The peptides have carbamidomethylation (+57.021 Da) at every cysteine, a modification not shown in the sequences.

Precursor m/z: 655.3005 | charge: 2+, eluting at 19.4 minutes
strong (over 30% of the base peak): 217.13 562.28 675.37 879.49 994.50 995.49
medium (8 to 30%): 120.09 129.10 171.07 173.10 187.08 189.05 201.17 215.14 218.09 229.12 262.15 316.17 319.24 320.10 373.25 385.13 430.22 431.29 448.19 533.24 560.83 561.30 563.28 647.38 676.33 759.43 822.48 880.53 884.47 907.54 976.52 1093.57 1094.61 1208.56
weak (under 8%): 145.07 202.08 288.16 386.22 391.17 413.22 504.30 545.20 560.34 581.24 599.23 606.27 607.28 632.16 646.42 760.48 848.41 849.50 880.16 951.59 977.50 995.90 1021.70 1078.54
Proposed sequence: TDVDGFINEGDK - almost certain
Mods: none; Molecular formula: C55H84N14O23; Monoisotopic mass: 1308.5834 Da; Backbone bonds with an ion: 10 of 11; From protein: Cold-shock DNA-binding domain protein (Nmar_0527, A9A210); Position in protein: 31-42; Observed mass: 1308.586 Da; Stretches of unproven order: D11-K12
What each peak is: imm. F = 120.09 | y1-H2O = 129.10 | a2 = 189.05 | b2 = 217.13 | y2 = 262.15 | a3 = 288.16 | b3 = 316.17 | y3 = 319.24 | b4-H2O = 413.22 | y4-H2O = 430.22 | y4 = 448.19 | y5-NH3 = 545.20 | y5 = 562.28 | y5+i = 563.28 | a6 = 607.28 | parent-H2O²⁺ = 646.42 | y6 = 675.37 | y6+i = 676.33 | y7 = 822.48 | y8 = 879.49 | y9-H2O = 976.52 | y9 = 994.50 | y9+i = 995.49 | y10 = 1093.57 | y11 = 1208.56

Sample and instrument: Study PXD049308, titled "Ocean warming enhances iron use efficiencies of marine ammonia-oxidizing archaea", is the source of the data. The sample material stems from Nitrosopumilus maritimus SCM1. Conditions of this sample: strain: SCM1; material: whole cells; medium: trace metal clean medium with 1 mM ammonia. The proteins had been digested by trypsin. Instrument = Orbitrap Fusion. Low-resolution MS/MS; allow 0.5 m/z on fragment masses.